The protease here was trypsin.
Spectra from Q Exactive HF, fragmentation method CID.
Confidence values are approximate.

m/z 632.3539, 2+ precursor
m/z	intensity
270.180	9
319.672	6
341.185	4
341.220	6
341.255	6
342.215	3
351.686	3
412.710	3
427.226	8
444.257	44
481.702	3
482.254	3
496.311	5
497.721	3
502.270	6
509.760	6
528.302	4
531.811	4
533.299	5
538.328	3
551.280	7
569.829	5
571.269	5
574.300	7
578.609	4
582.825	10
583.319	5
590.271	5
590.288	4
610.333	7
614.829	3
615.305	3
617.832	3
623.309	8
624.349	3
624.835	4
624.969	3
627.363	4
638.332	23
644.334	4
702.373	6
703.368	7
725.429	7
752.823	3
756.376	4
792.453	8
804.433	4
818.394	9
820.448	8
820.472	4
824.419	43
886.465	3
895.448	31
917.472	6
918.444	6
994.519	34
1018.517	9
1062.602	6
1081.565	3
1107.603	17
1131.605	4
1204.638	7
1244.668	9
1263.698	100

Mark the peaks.
444.257,y(4)+
638.332,y(5)+ +H[Carbamidomethyl]
319.672,y(5)++
824.419,y(6)+ +W
412.710,y(6)++
895.448,y(7)+ +A
994.519,y(8)+ +V
1107.603,y(9)+ +I
582.825,y(10)++ +G
270.180,b(3)+ +VGI
820.448,b(7)+
427.226,y(4)-NH3+
574.300,y(10)-NH3++
792.453,a(7)+
1263.698,prec+
341.220,internal GIVA

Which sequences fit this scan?
VGIVAWH[Carbamidomethyl]PTAR (prob. 0.90)

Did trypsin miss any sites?
Missed sites: 0.

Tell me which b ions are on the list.
b3 and b7.

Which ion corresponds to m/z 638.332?
Ion: y(5)+. m/z: 638.332. Corresponds to the last 5 residues (HPTAR), charge 1+.